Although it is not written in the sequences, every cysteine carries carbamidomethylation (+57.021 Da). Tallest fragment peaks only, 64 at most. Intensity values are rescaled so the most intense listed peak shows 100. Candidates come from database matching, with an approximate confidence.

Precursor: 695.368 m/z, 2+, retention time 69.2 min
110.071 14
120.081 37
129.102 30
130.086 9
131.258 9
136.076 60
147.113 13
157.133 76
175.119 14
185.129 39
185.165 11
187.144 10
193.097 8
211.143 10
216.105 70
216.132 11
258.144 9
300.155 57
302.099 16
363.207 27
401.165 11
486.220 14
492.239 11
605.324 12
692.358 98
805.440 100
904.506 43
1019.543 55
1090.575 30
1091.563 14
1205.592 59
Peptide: ALDADVISIETSR
Estimated confidence: good
PTMs: none | Formula: C58H100N16O23 | Theoretical neutral mass: 1388.7147 Da | Matched intensity: 65% | Backbone bonds with an ion: 9 of 12 | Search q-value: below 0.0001 | Species: Streptococcus mutans | Order not fixed by the main ion series: A1-L2, E10-S12
Explained peaks:
175.12: y1
492.24: y4
605.32: y5
692.36: y6
805.44: y7
904.51: y8
1019.54: y9
1090.58: y10
1205.59: y11
185.13: b2
300.16: b3
486.22: b5
157.13: a2
302.10: internal-DAD
401.17: internal-DADV

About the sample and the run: Sample species: Streptococcus mutans serotype C. Sample conditions: material: cytoplasmic membrane; medium: Terleckyj defined medium; genotype: srtA deletion. The digesting enzyme was trypsin. Instrument of acquisition: Q Exactive HF.